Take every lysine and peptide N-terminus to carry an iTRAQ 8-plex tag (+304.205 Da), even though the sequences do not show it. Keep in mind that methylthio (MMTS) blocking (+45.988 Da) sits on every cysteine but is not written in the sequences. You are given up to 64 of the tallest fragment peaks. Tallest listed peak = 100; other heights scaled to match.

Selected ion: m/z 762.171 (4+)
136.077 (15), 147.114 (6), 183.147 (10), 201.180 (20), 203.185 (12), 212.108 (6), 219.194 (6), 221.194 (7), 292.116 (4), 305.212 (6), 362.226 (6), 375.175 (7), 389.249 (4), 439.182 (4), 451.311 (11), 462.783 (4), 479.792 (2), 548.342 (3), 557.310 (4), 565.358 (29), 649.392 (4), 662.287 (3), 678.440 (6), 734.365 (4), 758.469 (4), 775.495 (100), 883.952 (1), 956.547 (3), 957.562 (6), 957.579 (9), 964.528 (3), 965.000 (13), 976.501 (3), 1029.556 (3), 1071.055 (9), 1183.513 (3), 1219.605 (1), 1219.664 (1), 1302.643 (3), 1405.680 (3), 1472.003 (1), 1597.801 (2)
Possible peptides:
* GYKPPDEGPSEYQTIPLNK (90%)
Mods: only the fixed ones | Monoisotopic mass: 3044.6587 Da | Matched intensity: 61% | Cleavages seen: 7 of 18 | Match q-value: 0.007 | Species: Homo sapiens | Precursor neutral mass: 3044.655 Da
What each peak is:
mz,ion
775.495,y4+
565.358,y2+
136.077,imm Y
965.000,b12++
451.311,y1+
957.579,b3+
1071.055,b14-NH3++
305.212,tag ion
362.226,b1+
678.440,y3+
439.182,int. PPDE
758.469,y4-NH3+
548.342,y2-NH3+

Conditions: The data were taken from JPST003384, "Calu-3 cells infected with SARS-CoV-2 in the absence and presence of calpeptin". organism=Homo sapiens. Cell lysate proteins digested and fractionated (apparently cation exchange, CEX fractions); 85 min LC gradient on a TripleTOF 5600. Experimental condition: strain: Calu-3; material: cells. Cleaved with trypsin. MS instrument: TripleTOF 5600.